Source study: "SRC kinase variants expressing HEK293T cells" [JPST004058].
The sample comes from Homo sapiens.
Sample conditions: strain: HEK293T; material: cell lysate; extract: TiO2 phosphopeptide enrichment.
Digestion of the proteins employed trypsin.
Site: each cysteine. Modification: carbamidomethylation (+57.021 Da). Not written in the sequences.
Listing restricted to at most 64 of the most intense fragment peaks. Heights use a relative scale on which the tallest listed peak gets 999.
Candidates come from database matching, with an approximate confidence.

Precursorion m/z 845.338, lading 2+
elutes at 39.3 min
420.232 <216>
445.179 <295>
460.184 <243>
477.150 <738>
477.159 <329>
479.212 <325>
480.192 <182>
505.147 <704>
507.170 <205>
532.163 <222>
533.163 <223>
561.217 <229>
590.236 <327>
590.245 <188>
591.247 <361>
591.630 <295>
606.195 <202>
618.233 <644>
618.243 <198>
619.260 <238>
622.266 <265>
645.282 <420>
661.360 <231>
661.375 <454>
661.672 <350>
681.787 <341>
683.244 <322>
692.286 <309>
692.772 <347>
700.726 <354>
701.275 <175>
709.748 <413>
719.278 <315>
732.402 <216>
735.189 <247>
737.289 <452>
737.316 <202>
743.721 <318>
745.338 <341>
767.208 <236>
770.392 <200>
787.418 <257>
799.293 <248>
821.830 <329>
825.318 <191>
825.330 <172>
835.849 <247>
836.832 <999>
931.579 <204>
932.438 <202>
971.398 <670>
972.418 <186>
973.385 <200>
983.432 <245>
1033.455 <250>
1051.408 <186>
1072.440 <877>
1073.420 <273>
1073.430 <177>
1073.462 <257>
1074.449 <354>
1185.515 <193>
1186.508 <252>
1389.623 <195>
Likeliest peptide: GY(ph)GFITFSDSECAR, probability 90%
Calculated mass: 1688.6542 Da | Matched intensity: 29% | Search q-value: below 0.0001 | Protein's organism: Homo sapiens
Peak identities: 622.266 is y5; 737.289 is y6; 971.398 is y8; 1072.440 is y9; 1185.515 is y10; 1389.623 is y12; 505.147 is b4; 618.233 is b5; 719.278 is b6; 701.275 is b6-H2O; 590.236 is a5; 836.832 is precursor-NH3^2